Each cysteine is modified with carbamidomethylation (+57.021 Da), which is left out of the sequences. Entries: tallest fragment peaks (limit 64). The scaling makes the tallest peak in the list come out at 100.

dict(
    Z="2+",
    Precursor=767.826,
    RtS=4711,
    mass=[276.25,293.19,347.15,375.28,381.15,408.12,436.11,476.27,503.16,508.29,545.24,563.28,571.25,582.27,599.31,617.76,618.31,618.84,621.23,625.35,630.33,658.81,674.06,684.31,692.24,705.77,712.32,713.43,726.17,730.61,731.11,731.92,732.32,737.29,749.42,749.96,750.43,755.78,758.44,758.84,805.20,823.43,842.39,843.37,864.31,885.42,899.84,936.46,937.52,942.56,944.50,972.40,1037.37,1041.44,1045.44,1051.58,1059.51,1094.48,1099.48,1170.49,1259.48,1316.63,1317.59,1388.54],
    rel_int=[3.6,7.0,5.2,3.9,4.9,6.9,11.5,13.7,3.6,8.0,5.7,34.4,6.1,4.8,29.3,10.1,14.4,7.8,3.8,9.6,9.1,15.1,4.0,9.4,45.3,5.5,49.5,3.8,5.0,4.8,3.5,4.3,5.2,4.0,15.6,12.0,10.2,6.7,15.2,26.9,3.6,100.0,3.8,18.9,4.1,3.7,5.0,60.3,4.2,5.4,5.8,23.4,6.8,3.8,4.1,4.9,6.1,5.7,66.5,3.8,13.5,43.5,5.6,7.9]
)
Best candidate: AFGCYIMESEEAK
Probability correct: 99%
Elemental formula: C66H99N15O23S2; Calculated mass: 1533.6480 Da; Protein: Peptidase M3A/M3B catalytic domain-containing protein (AB1Y20_004983, A0AB34J586); Position in protein: 138-150; Organism: Prymnesium parvum; Measured neutral mass: 1533.637 Da
Matched peaks: 823.43 y7, 1099.48 y9, 936.46 y8, 712.32 b6, 692.24 y6, 1316.63 y11, 563.28 y5, 599.31 b5, 758.84 prec-H2O++, 972.40 b8, 843.37 b7, 658.81 y11++, 476.27 y4, 1259.48 y10, 436.11 b4, 684.31 a6, 630.33 y10++, 1388.54 b12, 408.12 a4, 571.25 a5, 1059.51 b9, 944.50 a8, 545.24 y5-H2O, 347.15 y3, 732.32 y12++, 937.52 y8 isotope, 1041.44 b9-H2O, 1170.49 b10-H2O, 713.43 b6 isotope, 276.25 b3

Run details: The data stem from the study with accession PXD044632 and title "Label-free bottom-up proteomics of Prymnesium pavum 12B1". Organism of origin: Prymnesium parvum. Recorded for this sample: strain: 12B1; material: lyophilized cell pellet; extract: tryptic peptides (urea/SDS lysate). Digestion of the proteins employed trypsin. Fragmentation by CID; spectra measured on Orbitrap Fusion. The fragment scans are low resolution (about ±0.5 m/z).